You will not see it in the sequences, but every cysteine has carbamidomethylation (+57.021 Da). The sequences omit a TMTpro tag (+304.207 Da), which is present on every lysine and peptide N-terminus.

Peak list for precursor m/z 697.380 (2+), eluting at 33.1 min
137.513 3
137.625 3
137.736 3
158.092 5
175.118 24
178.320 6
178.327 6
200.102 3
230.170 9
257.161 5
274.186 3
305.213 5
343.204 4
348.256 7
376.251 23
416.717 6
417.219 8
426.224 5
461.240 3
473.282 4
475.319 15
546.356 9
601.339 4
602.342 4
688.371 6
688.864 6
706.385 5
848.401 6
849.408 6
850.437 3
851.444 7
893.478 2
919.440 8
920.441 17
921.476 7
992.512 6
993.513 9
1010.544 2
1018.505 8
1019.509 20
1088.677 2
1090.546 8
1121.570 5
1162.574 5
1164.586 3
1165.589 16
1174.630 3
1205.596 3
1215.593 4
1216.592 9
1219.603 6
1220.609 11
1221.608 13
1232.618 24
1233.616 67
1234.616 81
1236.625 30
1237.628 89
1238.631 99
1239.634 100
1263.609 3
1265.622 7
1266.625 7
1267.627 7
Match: AVACSGAAQVR
Estimated probability: 0.99
Alternatives: -
Formula: C51[13C]7H101N17[15N]2O18S; Calculated monoisotopic mass: 1392.7468 Da; Explained intensity: 19%; Backbone bonds with an ion: 10 of 10; Measured neutral mass: 1392.745 Da; Order taken from the database: none
Annotated peaks:
158.092: y1-NH3
175.118: y1
257.161: y2-NH3
274.186: y2
305.213: whole tag
348.256: a1
376.251: b1
473.282: y4
475.319: b2
546.356: b3
601.339: y6
688.371: y7
688.864: prec-NH3^2+
706.385: b4
848.401: y8
849.408: y8 iso1
850.437: b6
893.478: a7
919.440: y9
921.476: b7
992.512: b8
1018.505: y10

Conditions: The sample is from Homo sapiens. enzyme=trypsin. Acquisition: HCD on Orbitrap Fusion Lumos.